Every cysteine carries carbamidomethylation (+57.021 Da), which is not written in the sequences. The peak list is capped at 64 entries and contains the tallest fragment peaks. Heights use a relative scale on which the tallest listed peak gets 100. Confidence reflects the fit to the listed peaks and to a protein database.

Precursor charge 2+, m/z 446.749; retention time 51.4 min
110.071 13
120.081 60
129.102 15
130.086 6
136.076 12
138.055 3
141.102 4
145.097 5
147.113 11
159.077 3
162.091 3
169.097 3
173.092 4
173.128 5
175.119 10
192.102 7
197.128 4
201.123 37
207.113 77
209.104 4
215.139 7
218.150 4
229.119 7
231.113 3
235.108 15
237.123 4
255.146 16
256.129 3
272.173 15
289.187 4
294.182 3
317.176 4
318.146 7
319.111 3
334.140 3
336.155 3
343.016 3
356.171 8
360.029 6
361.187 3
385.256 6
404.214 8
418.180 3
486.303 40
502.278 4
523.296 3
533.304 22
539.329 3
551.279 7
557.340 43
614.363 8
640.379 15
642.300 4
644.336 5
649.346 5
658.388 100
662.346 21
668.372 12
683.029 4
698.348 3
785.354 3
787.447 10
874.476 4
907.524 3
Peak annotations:
y1 +R: 175.119
y2 +P: 272.173
y3 +I: 385.256
y4 +T: 486.303
y5 +A: 557.340
y6 +T: 658.388
b2 +SF: 235.108
b3 +T: 336.155
y2-NH3: 255.146
y5-H2O: 539.329
y6-H2O: 640.379
y7-H2O: 787.447
b3-H2O: 318.146
a2: 207.113
TA-CO internal: 145.097
TA internal: 173.092
TI-H2O internal: 197.128
TI internal: 215.139
F immonium: 120.081
First choice: SFTATIPR [99%]
PTMs: none
Share of listed intensity explained: 59%
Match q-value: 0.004
Order not fixed by the main ion series: S1-F2

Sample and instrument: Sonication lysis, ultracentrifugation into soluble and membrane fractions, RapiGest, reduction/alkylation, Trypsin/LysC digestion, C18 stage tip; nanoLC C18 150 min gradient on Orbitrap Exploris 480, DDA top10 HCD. Proteolysis was carried out with trypsin. Acquired on Orbitrap Exploris 480.